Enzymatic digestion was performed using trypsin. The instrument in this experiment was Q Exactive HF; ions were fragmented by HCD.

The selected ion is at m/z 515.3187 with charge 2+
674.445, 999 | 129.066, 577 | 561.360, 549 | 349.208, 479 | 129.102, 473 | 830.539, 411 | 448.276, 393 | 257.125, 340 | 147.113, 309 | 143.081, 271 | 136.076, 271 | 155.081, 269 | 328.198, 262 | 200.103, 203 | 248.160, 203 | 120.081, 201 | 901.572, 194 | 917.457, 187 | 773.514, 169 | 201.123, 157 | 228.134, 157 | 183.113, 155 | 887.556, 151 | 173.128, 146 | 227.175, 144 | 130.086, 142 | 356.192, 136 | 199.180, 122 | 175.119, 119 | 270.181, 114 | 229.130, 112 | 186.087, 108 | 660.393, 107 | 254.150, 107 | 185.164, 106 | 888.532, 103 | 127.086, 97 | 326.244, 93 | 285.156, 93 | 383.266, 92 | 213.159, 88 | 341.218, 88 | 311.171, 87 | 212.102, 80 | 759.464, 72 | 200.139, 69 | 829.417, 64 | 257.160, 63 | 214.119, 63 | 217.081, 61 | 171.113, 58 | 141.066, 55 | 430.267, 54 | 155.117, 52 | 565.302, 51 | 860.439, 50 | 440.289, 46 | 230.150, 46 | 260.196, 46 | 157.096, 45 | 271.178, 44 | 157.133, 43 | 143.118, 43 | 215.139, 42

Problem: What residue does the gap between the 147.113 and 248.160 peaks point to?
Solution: The distance between the peaks is 101.047, which fits the residue mass of threonine (T), 101.048.

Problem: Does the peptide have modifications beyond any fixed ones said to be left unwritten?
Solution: No reportable modification.

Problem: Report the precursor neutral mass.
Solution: 1028.623 Da; that is (m/z − 1.00728) times 2.

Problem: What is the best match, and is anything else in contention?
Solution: GAAGVIIVTTK - 99%

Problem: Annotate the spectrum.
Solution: [(147.113, "y1"), (248.160, "y2"), (349.208, "y3"), (448.276, "y4"), (561.360, "y5"), (674.445, "y6"), (773.514, "y7"), (830.539, "y8"), (901.572, "y9"), (129.066, "b2"), (200.103, "b3"), (257.125, "b4"), (356.192, "b5"), (129.102, "y1-H2O"), (130.086, "y1-NH3"), (230.150, "y2-H2O"), (430.267, "y4-H2O"), (229.130, "a4"), (328.198, "a5"), (143.081, "AA internal"), (157.096, "GV internal"), (173.128, "VT-CO internal"), (183.113, "VT-H2O internal"), (185.164, "VI-CO internal"), (199.180, "II-CO internal"), (201.123, "VT internal"), (213.159, "VI internal"), (227.175, "II internal"), (228.134, "AGV internal"), (270.181, "GVI internal"), (326.244, "VII internal"), (341.218, "AGVI internal"), (383.266, "GVII internal")]

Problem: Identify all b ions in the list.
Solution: b2, b3, b4 and b5.

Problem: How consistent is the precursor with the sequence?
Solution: Theoretical m/z = 515.3188, thus error = -0.1 ppm.

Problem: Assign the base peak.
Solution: m/z 674.445 is due to y6, that is, the last 6 residues (IIVTTK), charge 1+.